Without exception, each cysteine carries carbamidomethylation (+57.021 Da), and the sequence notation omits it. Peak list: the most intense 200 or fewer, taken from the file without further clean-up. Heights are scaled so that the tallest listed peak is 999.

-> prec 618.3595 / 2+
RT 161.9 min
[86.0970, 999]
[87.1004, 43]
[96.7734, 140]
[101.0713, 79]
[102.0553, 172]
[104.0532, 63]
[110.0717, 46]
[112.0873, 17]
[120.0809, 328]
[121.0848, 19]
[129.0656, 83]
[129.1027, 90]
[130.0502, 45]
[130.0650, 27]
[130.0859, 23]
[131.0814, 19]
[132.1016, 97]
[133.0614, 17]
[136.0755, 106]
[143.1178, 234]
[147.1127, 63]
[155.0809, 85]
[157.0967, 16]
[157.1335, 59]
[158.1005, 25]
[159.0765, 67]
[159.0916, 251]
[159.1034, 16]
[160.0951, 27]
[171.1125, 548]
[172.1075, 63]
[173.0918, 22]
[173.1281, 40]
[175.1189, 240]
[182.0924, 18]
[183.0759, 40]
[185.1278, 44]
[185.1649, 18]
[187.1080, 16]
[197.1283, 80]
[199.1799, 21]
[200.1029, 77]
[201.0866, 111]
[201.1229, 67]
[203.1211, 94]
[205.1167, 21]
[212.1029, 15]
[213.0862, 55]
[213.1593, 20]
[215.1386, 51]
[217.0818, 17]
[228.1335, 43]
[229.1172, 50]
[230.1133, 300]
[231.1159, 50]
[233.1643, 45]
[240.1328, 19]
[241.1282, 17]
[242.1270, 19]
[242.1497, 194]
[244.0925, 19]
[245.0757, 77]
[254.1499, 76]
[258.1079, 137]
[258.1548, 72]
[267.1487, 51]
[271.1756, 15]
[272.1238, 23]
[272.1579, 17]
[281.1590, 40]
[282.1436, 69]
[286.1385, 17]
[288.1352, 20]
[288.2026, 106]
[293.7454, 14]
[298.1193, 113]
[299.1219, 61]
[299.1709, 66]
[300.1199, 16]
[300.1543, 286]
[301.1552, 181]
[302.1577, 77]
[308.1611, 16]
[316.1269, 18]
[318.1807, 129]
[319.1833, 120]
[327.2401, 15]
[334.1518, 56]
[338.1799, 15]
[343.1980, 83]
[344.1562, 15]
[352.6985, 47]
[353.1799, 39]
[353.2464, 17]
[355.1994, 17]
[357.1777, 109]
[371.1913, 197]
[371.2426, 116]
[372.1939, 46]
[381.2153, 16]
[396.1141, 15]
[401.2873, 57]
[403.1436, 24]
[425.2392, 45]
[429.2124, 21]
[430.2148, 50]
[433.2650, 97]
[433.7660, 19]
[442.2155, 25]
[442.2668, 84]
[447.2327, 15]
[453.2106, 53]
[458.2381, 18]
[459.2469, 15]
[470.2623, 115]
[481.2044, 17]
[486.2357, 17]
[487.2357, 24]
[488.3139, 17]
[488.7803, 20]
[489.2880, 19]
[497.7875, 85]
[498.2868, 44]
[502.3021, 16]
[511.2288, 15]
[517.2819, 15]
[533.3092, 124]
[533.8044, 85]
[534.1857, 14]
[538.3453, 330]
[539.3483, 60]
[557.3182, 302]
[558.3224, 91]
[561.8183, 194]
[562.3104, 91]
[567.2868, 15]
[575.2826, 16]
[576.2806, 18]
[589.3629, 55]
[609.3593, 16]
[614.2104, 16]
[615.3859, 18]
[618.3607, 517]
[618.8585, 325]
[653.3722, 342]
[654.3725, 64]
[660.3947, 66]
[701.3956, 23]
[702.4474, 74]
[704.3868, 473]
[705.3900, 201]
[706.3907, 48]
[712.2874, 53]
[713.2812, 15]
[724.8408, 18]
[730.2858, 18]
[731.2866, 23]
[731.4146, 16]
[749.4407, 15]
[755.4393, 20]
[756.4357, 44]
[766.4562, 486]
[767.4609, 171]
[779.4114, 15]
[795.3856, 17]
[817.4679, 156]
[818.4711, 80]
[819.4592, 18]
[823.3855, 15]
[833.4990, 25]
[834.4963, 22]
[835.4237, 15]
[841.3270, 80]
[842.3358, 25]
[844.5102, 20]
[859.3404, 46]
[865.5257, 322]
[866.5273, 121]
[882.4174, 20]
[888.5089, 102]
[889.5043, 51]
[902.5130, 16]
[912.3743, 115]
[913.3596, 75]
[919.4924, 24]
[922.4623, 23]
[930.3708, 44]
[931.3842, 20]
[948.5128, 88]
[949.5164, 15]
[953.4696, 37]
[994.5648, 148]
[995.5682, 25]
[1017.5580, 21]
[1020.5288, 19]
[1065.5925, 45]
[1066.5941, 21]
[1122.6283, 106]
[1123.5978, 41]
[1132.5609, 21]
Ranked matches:
  LGAEVIDHLLR: 0.99
Elemental formula: C55H94N16O16; Calculated monoisotopic mass: 1234.7034 Da; Precursor error: +0.9 ppm; Explained intensity: 52%; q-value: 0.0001; Measured neutral mass: 1234.704 Da
Peak labels: 86.0970 = imm. L/I; 87.1004 = imm. L/I 13C; 101.0713 = internal GA-CO; 102.0553 = imm. E; 110.0717 = imm. H; 112.0873 = imm. R-NH3; 129.0656 = internal GA; 143.1178 = a2; 171.1125 = b2; 173.0918 = internal AE-CO; 175.1189 = y1; 183.0759 = internal AE-H2O; 185.1649 = internal VI-CO; 201.0866 = internal AE; 201.1229 = internal EV-CO; 213.1593 = internal VI; 229.1172 = internal EV; 242.1497 = b3; 258.1079 = internal GAE; 271.1756 = y2-NH3; 282.1436 = internal AEV-H2O; 288.2026 = y2; 300.1543 = internal AEV; 318.1807 = y5-H2O++; 343.1980 = a4; 353.1799 = b4-H2O; 357.1777 = internal GAEV; 371.1913 = b4; 372.1939 = b4 13C; 401.2873 = y3; 433.2650 = y7++; 433.7660 = y7++ 13C; 442.2668 = a5; 470.2623 = b5; 488.7803 = y8-H2O++; 497.7875 = y8++; 498.2868 = y8++ 13C; 533.3092 = y9++; 538.3453 = y4; 539.3483 = y4 13C; 561.8183 = y10++; 609.3593 = precursor-H2O++; 618.3607 = precursor++; 618.8585 = precursor++ 13C; 653.3722 = y5; 654.3725 = y5 13C; 766.4562 = y6; 767.4609 = y6 13C; 835.4237 = b8; 865.5257 = y7; 866.5273 = y7 13C; 948.5128 = b9; 949.5164 = b9 13C; 994.5648 = y8; 995.5682 = y8 13C; 1122.6283 = y10

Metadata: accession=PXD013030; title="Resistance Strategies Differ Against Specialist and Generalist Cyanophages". Conditions of this sample: organism: Synechococcus; treatment: cyanophage infection. The digest was prepared with trypsin. The instrument in this experiment was Q Exactive; ions were fragmented by HCD.